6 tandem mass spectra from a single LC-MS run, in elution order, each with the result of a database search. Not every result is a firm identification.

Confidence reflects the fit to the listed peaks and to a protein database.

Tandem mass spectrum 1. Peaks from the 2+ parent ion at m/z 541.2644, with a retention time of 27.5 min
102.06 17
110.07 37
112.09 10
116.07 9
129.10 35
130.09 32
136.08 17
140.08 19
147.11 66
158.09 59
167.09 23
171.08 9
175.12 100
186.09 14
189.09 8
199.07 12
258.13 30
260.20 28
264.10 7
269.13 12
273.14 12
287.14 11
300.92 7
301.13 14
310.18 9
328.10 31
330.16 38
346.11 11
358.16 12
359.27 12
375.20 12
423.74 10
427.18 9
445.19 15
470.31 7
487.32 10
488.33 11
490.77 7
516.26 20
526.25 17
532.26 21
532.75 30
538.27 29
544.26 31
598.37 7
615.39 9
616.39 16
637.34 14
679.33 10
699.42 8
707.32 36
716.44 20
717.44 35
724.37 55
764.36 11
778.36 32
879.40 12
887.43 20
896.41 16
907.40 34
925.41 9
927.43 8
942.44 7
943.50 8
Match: H[+57.0215]YSVYAER [0.45]; [+57.0215]-HYSVYAER [0.45]
Observed mass: 1080.514 Da
What each peak is for the leading candidate: immonium E 102.06, immonium H 110.07, immonium R-NH3 112.09, immonium Y 136.08, y1-NH3 158.09, a1 167.09, y1 175.12, y2-NH3 287.14, a2 330.16, y3 375.20, b3-H2O 427.18, b3 445.19, a4 516.26, b4-H2O 526.25, precursor-H2O 2+ 532.26, precursor-NH3 2+ 532.75, y4 538.27, b4 544.26, y5 637.34, b5 707.32, y6 724.37, b6 778.36, y7 887.43, b7 907.40

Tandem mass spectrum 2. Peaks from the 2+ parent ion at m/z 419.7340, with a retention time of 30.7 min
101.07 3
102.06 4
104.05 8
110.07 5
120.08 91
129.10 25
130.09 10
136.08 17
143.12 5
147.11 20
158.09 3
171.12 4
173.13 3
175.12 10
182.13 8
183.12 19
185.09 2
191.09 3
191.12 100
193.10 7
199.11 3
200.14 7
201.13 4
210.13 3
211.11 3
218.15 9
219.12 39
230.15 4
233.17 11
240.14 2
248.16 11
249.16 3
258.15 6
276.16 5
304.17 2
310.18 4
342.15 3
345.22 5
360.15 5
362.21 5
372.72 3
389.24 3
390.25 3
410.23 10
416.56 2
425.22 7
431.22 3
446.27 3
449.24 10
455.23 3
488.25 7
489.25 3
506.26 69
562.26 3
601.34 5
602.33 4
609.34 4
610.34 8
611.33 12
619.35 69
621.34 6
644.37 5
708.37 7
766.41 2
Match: AFIGSNTK as its M+1 isotope [0.99]
Calculated mass: 836.4392 Da; Intensity explained: 69%; Backbone bonds with an ion: 7 of 7; Observed mass: 837.453 Da (M+1 peak)
What each peak is: immonium F 120.08, y1-H2O 129.10, y1-NH3 130.09, internal IG-CO 143.12, y1 147.11, internal IG 171.12, a2 191.12, b2 219.12, y2-H2O 230.15, internal IGS-H2O 240.14, y2 248.16, internal IGS 258.15, y6 2+ 310.18, internal GSNT 360.15, y3 362.21, precursor-H2O 2+ 410.23, y4 449.24, y5-H2O 488.25, y5 506.26, y6-H2O 601.34, y6 619.35, y7 766.41

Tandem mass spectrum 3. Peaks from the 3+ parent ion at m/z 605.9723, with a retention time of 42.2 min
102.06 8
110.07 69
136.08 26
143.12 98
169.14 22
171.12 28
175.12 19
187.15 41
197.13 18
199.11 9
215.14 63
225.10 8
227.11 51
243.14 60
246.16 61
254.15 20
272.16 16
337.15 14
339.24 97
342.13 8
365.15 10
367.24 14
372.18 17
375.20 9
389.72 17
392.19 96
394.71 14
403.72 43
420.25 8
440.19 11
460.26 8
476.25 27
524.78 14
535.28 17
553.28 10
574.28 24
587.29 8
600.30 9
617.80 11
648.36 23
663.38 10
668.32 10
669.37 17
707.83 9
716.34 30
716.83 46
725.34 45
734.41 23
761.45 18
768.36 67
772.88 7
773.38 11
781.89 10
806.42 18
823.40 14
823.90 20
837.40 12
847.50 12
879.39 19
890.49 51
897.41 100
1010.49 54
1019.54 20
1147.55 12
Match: GITINT[-18.0106]SHIEYETEAR [0.55]; GIT[-18.0106]INTSHIEYETEAR [0.15]; GITINTS[-18.0106]HIEYETEAR [0.05]; something else [0.25]
Observed mass: 1814.895 Da
What each peak is for the leading candidate: immonium E 102.06, immonium H 110.07, immonium Y 136.08, a2 143.12, b2 171.12, y1 175.12, internal IT-CO 187.15, internal IT-H2O 197.13, internal IT 215.14, internal SH 225.10, internal IE 243.14, y2 246.16, b3-H2O 254.15, b3 272.16, b4-H2O 367.24, y3 375.20, b8-H2O 2+ 394.71, b8 2+ 403.72, b9 2+ 460.26, y4 476.25, b10 2+ 524.78, y9 2+ 574.28, y5-H2O 587.29, precursor-NH3 3+ 600.30, y10 2+ 617.80, b7 669.37, y12-NH3 2+ 707.83, y12 2+ 716.34, y12 2+ isotope 716.83, y6 768.36, y13 2+ 772.88, y13 2+ isotope 773.38, b8 806.42, y14 2+ 823.40, y14 2+ isotope 823.90, y7-H2O 879.39, y7 897.41, y8 1010.49, y9 1147.55

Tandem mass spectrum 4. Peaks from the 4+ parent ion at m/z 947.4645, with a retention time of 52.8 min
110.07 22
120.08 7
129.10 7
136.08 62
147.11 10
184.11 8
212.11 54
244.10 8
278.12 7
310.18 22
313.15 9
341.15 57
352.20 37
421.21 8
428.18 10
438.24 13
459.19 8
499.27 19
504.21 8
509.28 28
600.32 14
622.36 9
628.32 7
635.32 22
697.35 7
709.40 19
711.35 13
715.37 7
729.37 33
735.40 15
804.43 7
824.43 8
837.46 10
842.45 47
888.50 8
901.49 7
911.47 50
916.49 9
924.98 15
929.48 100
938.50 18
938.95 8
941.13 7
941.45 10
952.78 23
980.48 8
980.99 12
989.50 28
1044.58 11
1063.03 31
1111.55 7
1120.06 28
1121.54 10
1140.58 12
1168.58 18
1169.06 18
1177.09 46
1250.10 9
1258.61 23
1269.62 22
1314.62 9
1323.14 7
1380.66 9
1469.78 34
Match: TLHFTELSPNEYNNFENQHPLGTYTQSIAQYK as its M+2 isotope [0.99]
Calculated mass: 3783.7805 Da; Intensity explained: 88%; Backbone bonds with an ion: 22 of 31; Observed mass: 3785.829 Da (M+2 peak)
What each peak is: immonium H 110.07, immonium F 120.08, y1-H2O 129.10, immonium Y 136.08, y1 147.11, internal PN-CO 184.11, internal PN 212.11, internal NE 244.10, internal YN 278.12, y2 310.18, internal PNE 341.15, b3 352.20, y3-NH3 421.21, internal SPNE 428.18, y3 438.24, b4 499.27, y4 509.28, b5 600.32, y5 622.36, b11 2+ 635.32, y6 709.40, b6-H2O 711.35, b6 729.37, y13 2+ 735.40, b7-H2O 824.43, y7 837.46, b7 842.45, a8 901.49, b8-H2O 911.47, y16 2+ 924.98, b8 929.48, y8 938.50, y24 3+ 952.78, y17-H2O 2+ 980.48, y17-NH3 2+ 980.99, y17 2+ 989.50, y18 2+ 1063.03, y19-NH3 2+ 1111.55, y19 2+ 1120.06, b10 1140.58, y20-NH3 2+ 1168.58, y20 2+ 1177.09, y21-NH3 2+ 1250.10, y21 2+ 1258.61, b11 1269.62, y22-NH3 2+ 1314.62, y22 2+ 1323.14, y13 1469.78

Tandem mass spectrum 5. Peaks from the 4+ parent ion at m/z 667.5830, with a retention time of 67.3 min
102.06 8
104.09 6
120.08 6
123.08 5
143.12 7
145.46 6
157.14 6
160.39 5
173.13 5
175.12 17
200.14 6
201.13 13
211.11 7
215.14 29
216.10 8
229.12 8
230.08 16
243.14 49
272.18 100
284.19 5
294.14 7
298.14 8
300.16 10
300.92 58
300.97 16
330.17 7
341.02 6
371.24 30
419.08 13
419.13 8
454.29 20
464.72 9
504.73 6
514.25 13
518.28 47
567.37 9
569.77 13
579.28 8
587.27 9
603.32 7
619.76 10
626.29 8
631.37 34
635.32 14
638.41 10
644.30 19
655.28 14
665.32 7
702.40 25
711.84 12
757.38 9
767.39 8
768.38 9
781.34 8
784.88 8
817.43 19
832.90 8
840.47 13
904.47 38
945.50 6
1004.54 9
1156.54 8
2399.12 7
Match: IESQEGIDNLDAILEVSDALM[+15.9949]VPR, carrying an aluminium ion in place of three protons (+23.958 Da) at an undetermined site [0.90]
Observed mass: 2666.303 Da
What each peak is: immonium E 102.06, y1 175.12, internal ID-CO 201.13, a2 215.14, internal SQ 216.10, internal ID 229.12, internal DN 230.08, b2 243.14, y2 272.18, internal EGI 300.16, b3 330.17, y3 371.24, y4-CH4SO 454.29, y4 518.28, y5-CH4SO 567.37, y10-H2O 2+ 569.77, b5 587.27, b6-H2O 626.29, y5 631.37, y11 2+ 635.32, b6 644.30, y6 702.40, b7 757.38, y14 2+ 784.88, y7 817.43, y8-CH4SO 840.47, y8 904.47, y10 1156.54

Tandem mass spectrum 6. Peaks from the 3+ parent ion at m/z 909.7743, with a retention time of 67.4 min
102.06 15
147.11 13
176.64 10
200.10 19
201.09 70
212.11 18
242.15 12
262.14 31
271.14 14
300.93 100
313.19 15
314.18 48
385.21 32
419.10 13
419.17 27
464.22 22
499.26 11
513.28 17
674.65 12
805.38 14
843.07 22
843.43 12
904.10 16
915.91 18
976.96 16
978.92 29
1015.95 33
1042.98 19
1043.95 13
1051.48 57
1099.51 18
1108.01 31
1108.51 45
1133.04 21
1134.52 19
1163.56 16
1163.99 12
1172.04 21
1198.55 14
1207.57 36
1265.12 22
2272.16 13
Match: AEIAQIASISASNEEVGELIAEAMDK, carrying a calcium ion in place of two protons (+37.947 Da) at an undetermined site [0.40]; something else [0.60]
Observed mass: 2726.301 Da
What each peak is: immonium E 102.06, y1 147.11, internal AQ 200.10, b2 201.09, internal QI 242.15, y2 262.14, internal IAQ 313.19, b3 314.18, b4 385.21, y4 464.22, b5 513.28, y23 3+ 805.38, precursor-NH3 3+ 904.10, y17 2+ 915.91, y19 2+ 1015.95, y20 2+ 1051.48, y21-NH3 2+ 1099.51, y21 2+ 1108.01, y21 2+ isotope 1108.51, y23 2+ 1207.57

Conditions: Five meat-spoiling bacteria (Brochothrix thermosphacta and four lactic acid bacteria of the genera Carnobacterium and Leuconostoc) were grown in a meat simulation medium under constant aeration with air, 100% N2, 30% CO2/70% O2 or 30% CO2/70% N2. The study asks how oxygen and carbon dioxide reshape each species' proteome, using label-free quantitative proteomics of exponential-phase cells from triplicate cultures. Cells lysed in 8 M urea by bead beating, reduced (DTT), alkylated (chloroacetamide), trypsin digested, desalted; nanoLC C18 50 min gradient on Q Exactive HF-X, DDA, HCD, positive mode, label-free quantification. For digestion, trypsin was used. Mass spectrometer: Q Exactive HF-X. Fragmentation method: HCD.